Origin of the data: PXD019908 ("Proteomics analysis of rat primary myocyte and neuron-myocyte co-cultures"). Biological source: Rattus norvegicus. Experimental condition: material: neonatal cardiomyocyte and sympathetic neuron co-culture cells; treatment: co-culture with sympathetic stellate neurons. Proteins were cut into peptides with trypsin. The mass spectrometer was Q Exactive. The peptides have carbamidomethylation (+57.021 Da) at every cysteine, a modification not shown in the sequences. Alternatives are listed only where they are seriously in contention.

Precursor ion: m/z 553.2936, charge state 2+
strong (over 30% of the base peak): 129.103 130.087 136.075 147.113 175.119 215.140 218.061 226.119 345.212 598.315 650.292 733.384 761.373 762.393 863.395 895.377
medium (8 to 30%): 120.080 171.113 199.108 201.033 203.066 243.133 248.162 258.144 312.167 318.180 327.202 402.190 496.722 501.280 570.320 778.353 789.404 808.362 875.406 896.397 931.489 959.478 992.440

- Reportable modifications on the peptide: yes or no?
  No modification to report.

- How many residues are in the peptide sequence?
  Number of residues: 9.

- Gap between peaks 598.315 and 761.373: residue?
  With a residue mass of 163.063, tyrosine (Y) matches the gap of 163.058.

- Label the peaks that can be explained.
  m/z 147.113: y1 +K
m/z 248.162: y2 +T
m/z 345.212: y3 +P
m/z 402.190: b3 +NMR
m/z 598.315: b5 +PV
m/z 761.373: b6 +Y
m/z 959.478: b8 +PT
m/z 129.103: y1-H2O
m/z 130.087: y1-NH3
m/z 327.202: y3-H2O
m/z 570.320: a5
m/z 733.384: a6
m/z 931.489: a8
m/z 136.075: immonium Y

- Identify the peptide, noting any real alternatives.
  NMRPVYPTK
Probability correct: 99%